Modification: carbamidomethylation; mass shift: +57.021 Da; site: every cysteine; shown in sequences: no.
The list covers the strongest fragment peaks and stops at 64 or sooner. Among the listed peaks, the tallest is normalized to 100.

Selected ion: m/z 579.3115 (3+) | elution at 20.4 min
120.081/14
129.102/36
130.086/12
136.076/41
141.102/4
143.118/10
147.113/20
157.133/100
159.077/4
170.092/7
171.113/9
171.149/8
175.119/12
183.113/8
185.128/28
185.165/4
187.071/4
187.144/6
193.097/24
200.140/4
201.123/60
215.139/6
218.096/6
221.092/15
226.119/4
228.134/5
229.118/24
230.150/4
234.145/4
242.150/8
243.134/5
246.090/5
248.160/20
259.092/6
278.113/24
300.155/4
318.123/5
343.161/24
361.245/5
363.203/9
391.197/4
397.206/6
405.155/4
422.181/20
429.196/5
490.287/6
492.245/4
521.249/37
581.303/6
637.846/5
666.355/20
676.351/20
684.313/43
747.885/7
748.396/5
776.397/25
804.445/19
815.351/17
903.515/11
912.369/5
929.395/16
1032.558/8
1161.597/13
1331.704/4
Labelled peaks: y1 = 147.113, y2 = 248.160, y3 = 361.245, y4 = 490.287, y6 = 676.351, y7 = 804.445, y8 = 903.515, y9 = 1032.558, y10 = 1161.597, y10++ = 581.303, y11++ = 637.846, y12 = 1331.704, y12++ = 666.355, y13++ = 747.885, y14++ = 776.397, b2 = 185.128, b3 = 242.150, y1-H2O = 129.102, y1-NH3 = 130.086, y2-H2O = 230.150, a2 = 157.133, internal LG-CO = 143.118, internal GE-CO = 159.077, internal LG = 171.113, internal GE = 187.071, internal LT-CO = 187.144, internal GY-CO = 193.097, internal LT = 215.139, internal GY = 221.092, internal LE = 243.134, internal EE = 259.092, internal GYG = 278.113, internal GLE = 300.155, internal LGYG = 391.197, internal GLEE = 429.196, imm(Y) = 136.076
Possible identities: {"ALGYGLEEVKGEELTK": "almost certain, 99%"}
Formula: C77H126N18O27
Theoretical neutral mass: 1734.9040 Da
Error: +5.0 ppm
Bonds covered: 13 of 15
Order taken from the database: A1-L2, G11-E12
Probably co-isolated: DLNMYVSCR (2+), giving y1 = 175.119, b2 = 229.118, b3 = 343.161, y3 = 422.181, y4 = 521.249, y5 = 684.313, y6 = 815.351, y7 = 929.395

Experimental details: Protein digestion was performed with trypsin. The fragmentation method was HCD, and the measurements were made on Q Exactive.